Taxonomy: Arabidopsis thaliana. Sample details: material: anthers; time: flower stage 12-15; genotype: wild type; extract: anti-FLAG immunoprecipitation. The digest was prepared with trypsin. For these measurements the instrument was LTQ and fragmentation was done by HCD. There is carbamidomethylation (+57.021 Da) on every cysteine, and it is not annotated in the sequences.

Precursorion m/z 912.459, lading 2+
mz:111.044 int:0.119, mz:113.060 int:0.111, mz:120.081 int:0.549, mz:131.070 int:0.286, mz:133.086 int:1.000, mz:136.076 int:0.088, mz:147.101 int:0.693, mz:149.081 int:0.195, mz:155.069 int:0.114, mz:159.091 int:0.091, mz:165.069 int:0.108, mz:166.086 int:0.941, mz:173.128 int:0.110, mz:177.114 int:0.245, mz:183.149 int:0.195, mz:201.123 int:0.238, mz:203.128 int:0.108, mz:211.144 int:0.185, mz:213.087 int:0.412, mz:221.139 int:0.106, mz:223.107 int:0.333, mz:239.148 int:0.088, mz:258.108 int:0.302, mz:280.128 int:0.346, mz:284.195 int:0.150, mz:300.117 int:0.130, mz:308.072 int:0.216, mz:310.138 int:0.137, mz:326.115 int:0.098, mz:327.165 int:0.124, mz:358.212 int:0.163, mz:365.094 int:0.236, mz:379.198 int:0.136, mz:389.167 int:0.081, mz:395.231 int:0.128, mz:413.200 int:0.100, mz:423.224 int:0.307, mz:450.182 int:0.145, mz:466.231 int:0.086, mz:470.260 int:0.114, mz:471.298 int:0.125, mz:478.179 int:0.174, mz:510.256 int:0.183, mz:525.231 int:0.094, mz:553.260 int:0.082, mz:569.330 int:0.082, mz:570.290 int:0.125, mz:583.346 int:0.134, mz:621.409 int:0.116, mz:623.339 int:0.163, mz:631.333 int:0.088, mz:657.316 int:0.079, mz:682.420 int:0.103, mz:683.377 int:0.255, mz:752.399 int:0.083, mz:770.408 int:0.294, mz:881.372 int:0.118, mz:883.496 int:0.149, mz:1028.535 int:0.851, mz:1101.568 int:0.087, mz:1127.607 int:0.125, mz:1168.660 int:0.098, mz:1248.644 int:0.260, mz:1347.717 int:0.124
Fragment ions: immonium F 120.081 | y1 166.086 | a2 173.128 | b2 201.123 | y2 223.107 | y3 280.128 | int(SPD) 300.117 | int(PDP) 310.138 | int(PIF) 358.212 | y4 379.198 | int(TSEA) 389.167 | b4 413.200 | int(PDPI) 423.224 | y5 466.231 | int(PIFL) 471.298 | b5 510.256 | y6 553.260 | int(PDPIF) 570.290 | b6 623.339 | int(PDPIFL) 683.377 | b7-H2O 752.399 | b7 770.408 | b8 883.496
Interpretation: ISPDPIFLTSEASSVGGF, almost certain, 99%
Modifications: none
Theoretical neutral mass: 1822.8989 Da
Bond coverage: 12 of 17
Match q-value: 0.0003
Neutral mass: 1822.903 Da
Residues whose order the peaks leave open: I1-S2, P3-D4, T9-A12